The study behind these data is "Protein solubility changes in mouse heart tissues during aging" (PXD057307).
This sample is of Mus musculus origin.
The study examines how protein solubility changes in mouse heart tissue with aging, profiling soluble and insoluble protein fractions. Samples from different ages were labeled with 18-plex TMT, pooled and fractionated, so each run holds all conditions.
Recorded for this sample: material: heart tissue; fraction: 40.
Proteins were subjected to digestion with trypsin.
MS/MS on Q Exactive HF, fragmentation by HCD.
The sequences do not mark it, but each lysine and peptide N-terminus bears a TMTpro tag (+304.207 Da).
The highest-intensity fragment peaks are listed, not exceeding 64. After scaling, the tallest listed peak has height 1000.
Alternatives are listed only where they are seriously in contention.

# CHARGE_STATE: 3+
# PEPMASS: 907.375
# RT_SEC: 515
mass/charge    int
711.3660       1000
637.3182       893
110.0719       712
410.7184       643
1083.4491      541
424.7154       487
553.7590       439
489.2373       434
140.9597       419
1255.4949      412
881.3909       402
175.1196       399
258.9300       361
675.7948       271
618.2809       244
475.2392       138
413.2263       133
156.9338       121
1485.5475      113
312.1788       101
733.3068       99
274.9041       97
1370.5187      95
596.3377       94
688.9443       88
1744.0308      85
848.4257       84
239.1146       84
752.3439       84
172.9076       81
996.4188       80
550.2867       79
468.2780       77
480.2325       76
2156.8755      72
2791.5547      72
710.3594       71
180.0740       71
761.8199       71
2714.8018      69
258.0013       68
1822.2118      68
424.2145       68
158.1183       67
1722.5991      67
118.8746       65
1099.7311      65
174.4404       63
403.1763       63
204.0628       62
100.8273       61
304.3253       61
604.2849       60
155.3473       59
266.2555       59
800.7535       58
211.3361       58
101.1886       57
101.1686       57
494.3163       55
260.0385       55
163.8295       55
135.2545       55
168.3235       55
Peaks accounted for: {"711.37": "b_3", "637.32": "y_5", "110.07": "immonium H", "1083.45": "y_9", "424.72": "b_4++", "553.76": "b_6++", "489.24": "b_5++", "1255.49": "y_11", "881.39": "y_7", "175.12": "y_1", "675.79": "b_8++", "618.28": "b_7++", "413.23": "y_3", "1485.55": "y_13", "312.18": "y_2", "733.31": "b_9++", "1370.52": "y_12", "596.34": "b_2", "848.43": "b_4", "239.11": "int. HT", "752.34": "y_6", "996.42": "y_8", "550.29": "y_4", "468.28": "b_1", "480.23": "b_5-H2O++", "761.82": "b_10++"}
Likeliest peptide: YQDHEEEDDGDSDEDSHTHR
Estimated confidence: confident
Modified residues: only the fixed ones | Calculated mass: 2719.0827 Da | Backbone bonds with an ion: 19 of 19 | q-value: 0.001 | Protein: Histidine rich calcium binding protein (Hrc, G5E8J6) | Location: 238-257 | Protein's organism: Mus musculus | Order not shown by the fragments: none